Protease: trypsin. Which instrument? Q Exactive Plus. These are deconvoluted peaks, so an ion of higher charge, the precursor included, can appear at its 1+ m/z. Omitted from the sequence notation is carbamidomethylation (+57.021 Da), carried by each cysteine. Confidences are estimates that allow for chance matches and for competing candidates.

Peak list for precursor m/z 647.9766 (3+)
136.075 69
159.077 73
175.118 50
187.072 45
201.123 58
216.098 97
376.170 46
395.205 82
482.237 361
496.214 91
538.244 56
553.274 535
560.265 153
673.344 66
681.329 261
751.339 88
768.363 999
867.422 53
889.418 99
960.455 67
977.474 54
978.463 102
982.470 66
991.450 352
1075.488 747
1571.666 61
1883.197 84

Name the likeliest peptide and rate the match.
- KTTNDITDADVSQASGYR (99%)

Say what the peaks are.
136.08: imm(Y) | 159.08: internal AS | 175.12: y1 | 187.07: internal DA | 216.10: internal TN | 376.17: y7-NH3++ | 395.21: y3 | 482.24: y4 | 538.24: b10++ | 553.27: y5 | 560.27: b5 | 673.34: b6 | 681.33: y6 | 751.34: y7-NH3 | 768.36: y7 | 867.42: y8 | 889.42: b8 | 960.46: b9 | 982.47: y9 | 1075.49: b10